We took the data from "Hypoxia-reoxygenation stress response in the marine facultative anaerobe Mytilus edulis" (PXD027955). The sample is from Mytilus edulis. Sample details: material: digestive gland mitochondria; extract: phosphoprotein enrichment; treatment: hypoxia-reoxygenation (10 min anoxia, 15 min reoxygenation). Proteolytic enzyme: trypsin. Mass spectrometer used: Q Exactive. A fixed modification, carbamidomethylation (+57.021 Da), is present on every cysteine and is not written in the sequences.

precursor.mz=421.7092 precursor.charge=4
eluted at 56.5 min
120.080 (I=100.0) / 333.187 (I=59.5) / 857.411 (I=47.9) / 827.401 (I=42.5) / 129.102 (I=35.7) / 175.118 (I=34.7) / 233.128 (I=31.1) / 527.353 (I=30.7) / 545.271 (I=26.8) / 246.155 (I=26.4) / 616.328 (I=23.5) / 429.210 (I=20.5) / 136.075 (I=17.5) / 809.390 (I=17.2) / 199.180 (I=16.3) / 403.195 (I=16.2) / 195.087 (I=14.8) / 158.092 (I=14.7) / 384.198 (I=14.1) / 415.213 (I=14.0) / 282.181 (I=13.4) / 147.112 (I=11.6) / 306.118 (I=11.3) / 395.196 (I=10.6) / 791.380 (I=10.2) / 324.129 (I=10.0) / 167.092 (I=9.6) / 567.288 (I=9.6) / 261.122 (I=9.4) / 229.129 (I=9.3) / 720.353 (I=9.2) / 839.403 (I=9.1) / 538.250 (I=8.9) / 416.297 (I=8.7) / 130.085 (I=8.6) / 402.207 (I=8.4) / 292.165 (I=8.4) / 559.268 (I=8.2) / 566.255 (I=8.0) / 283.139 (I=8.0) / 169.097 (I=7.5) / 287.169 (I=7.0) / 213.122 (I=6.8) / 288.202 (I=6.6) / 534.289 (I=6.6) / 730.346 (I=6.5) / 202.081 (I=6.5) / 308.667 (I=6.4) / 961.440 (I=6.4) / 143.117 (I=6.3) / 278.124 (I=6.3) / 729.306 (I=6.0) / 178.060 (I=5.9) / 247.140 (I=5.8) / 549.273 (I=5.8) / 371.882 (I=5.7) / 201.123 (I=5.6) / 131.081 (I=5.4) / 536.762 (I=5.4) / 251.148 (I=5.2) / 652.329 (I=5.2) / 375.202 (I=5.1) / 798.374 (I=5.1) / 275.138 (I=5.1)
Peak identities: Imm-F (120.080), Imm-Y (136.075), y1-NH3 (158.092), internal-GH-CO (167.092), y1 (175.118), internal-GH (195.087), y2-NH3 (229.129), internal-PY-CO (233.128), y2 (246.155), internal-PY (261.122), b2-NH3 (275.138), b2 (292.165), internal-EGH-H2O (306.118), internal-EGH (324.129), y3 (333.187), y4-H2O (402.207), b3-H2O (403.195), b7^2 (429.210), b4 (534.289), y5-H2O (549.273), b9^2 (559.268), y5 (567.288), b6 (720.353), y6 (730.346), y7-H2O (809.390), y7 (827.401), b7-H2O (839.403), b7 (857.411)
Proposed peptide: KYELEGHPYFSSAR
Certainty: 99%
Modified residues: none
Molecular formula: C77H110N20O23
Monoisotopic mass: 1682.8053 Da
Share of listed intensity explained: 61%
Bonds covered: 9 of 13
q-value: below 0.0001
Observed mass: 1682.808 Da